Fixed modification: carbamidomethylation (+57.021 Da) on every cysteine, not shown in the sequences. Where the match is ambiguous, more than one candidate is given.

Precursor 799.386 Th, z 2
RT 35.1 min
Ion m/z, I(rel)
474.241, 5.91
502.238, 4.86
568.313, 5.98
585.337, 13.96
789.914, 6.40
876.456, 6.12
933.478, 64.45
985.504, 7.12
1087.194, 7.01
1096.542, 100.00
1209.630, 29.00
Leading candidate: AGEMLYGYQPLAT(+27.99)R
Certainty: speculative, 35%
Neutral mass: 1596.757 Da
Assigned peaks:
474.24 a5
502.24 b5
568.31 y5-NH3
585.34 y5
876.46 y7
933.48 y8
1096.54 y9
1209.63 y10

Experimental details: The sample analysed here came from Arabidopsis thaliana. Experimental condition: strain: Col-0; time: 2.5 weeks growth; medium: soil, 16 hour photoperiod. The digest was prepared with trypsin. Recorded on Q Exactive.